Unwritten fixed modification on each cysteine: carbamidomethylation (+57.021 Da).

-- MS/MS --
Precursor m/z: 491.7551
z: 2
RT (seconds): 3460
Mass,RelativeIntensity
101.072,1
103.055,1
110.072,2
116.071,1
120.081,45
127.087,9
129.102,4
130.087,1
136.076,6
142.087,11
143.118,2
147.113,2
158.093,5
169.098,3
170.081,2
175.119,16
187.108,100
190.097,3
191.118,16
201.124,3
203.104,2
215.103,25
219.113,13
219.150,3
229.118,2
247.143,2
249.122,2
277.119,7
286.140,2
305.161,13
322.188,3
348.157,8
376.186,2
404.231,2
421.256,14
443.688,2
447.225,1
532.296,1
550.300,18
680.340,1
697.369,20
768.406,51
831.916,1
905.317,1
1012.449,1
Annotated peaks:
ion	m/z
y1 +R	175.119
y2 +F	322.188
y3 +V	421.256
y4 +E	550.300
y5 +F	697.369
y6 +A	768.406
b2 +DV	215.103
b3 +A	286.140
y1-NH3	158.093
y2-NH3	305.161
y3-NH3	404.231
y5-NH3	680.340
a2	187.108
internal AF-CO	191.118
internal EV-CO	201.124
internal AF	219.113
internal VF-CO	219.150
internal EV	229.118
internal VF	247.143
internal FE-CO	249.122
internal FE	277.119
internal AFE	348.157
internal FEV	376.186
internal VAFE	447.225
imm. F	120.081
Best candidate: DVAFEVFR
Probability: 0.99
Monoisotopic mass: 981.4920 Da | Precursor mass error: +3.7 ppm | Intensity explained: 86% | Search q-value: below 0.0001 | Source protein: Threonine synthase N-terminal domain-containing protein (HMPREF9195_01787, A0AA87TFW7) | Protein positions: 56-63 | Measured neutral mass: 981.496 Da | Order not fixed by the main ion series: D1-V2

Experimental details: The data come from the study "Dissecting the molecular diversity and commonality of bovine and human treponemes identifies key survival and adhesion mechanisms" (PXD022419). Conditions of this sample: material: cell pellet. Cleavage enzyme: trypsin. Data were collected on Q Exactive.